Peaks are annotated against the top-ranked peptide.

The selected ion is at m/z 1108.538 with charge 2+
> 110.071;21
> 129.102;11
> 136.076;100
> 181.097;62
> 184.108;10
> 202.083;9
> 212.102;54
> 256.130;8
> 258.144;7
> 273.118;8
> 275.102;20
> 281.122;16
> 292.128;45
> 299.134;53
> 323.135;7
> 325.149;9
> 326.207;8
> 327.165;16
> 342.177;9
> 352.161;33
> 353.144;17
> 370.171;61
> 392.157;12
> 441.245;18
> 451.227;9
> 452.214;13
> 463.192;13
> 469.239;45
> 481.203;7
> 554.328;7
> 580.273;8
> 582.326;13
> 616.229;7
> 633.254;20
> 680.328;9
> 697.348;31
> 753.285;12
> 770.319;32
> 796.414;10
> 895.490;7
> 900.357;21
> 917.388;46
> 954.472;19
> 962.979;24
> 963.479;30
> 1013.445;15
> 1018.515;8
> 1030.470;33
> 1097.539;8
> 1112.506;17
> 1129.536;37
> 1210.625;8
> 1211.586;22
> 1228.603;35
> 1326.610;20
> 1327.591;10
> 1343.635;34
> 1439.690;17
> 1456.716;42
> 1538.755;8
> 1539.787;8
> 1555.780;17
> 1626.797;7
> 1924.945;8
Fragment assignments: 110.071 immonium H; 136.076 immonium Y; 184.108 int. PN-CO; 202.083 int. NS; 212.102 int. PN; 258.144 int. SAV; 273.118 int. NSA; 275.102 b2-NH3; 281.122 int. PNS-H2O; 292.128 b2; 299.134 int. PNS; 370.171 int. PNSA; 469.239 int. PNSAV; 582.326 int. PNSAVL; 616.229 y5-NH3; 633.254 y5; 753.285 y6-NH3; 770.319 y6; 900.357 y7-NH3; 917.388 y7; 954.472 y17-NH3(2+); 962.979 y17(2+); 963.479 y17(2+) isotope; 1013.445 y8-NH3; 1030.470 y8; 1112.506 y9-NH3; 1129.536 y9; 1211.586 y10-NH3; 1228.603 y10; 1326.610 y11-NH3; 1343.635 y11; 1439.690 y12-NH3; 1456.716 y12; 1538.755 y13-NH3; 1555.780 y13; 1924.945 y17
Matches:
1. YQPNSAVLDVVIFHRDDNN (99%)
Elemental formula: C97H146N28O32; Calculated monoisotopic mass: 2215.0658 Da; Intensity explained: 72%; Species: Diaphorina citri; Order not fixed by the main ion series: Y1-Q2, P3-A6, R15-N19

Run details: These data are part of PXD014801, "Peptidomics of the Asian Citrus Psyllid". The sample derives from Diaphorina citri. The analysis was done without digesting the sample with a protease. The instrument in this experiment was Orbitrap Fusion Lumos.